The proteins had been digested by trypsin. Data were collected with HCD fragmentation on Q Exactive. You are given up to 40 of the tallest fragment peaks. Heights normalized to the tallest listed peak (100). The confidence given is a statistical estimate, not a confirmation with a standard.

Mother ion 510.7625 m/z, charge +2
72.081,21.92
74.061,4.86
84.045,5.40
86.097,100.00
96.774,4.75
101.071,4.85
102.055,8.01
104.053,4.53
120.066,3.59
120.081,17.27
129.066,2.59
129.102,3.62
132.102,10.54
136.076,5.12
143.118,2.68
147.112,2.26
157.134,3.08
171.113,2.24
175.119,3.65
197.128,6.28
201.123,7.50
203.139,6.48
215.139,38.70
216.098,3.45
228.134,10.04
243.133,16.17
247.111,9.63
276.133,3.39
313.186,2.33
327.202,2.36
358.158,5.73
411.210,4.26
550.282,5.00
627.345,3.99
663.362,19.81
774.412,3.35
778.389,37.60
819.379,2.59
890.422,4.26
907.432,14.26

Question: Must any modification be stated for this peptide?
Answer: None to report.

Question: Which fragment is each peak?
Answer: immonium L/I 86.097, a2 215.139, y6 778.389, y5 663.362, immonium F 120.081, b2 243.133, y7 907.432, y2 247.111, immonium E 102.055, b3 358.158, immonium E-H2O 84.045, y4 550.282, immonium M 104.053, b5 627.345, b6 774.412

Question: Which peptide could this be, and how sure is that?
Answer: LEDIRFPM
Confidence in the match: 0.99